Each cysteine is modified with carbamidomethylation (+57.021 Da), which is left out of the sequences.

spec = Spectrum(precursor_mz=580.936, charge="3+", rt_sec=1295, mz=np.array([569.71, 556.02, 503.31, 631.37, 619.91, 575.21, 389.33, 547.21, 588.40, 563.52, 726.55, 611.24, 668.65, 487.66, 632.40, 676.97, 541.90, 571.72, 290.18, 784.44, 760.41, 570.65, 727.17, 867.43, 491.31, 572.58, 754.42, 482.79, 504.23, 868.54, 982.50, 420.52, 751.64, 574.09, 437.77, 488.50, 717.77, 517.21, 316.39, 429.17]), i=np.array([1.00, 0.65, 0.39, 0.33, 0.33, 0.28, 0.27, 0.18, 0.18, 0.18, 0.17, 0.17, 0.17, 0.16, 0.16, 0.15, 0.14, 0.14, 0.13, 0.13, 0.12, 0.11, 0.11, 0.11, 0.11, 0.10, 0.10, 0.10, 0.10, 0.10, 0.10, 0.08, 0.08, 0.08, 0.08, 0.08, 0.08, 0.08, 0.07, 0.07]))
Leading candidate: WVHSEDLNEQNVDR (confidence 99%)
Theoretical neutral mass: 1739.7863 Da
Intensity explained: 49%
Bonds covered: 7 of 13
Taxon: Eubacterium limosum
Residues the ladder does not order: W1-D6, D13-R14
Fragment ions: y2 = 290.18, y3 = 389.33, y4 = 503.31, y5 = 631.37, y5^2 = 316.39, y6 = 760.41, y7^2 = 437.77, b6 = 754.42, b7 = 867.43, b8^2 = 491.31, b9^2 = 556.02, b10^2 = 619.91, b11^2 = 676.97, b12^2 = 726.55, p-18^3 = 575.21, y4 isotope = 504.23, y5 isotope = 632.40

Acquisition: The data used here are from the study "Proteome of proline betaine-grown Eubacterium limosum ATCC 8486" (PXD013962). Taxon: Eubacterium limosum. The sample: strain: ATCC 8486; material: cells; medium: defined medium with 50 mM proline betaine; treatment: growth substrate proline betaine. Proteins were proteolysed with trypsin. These spectra were measured on Orbitrap Fusion. MS2 resolution: low (0.5 m/z tolerance).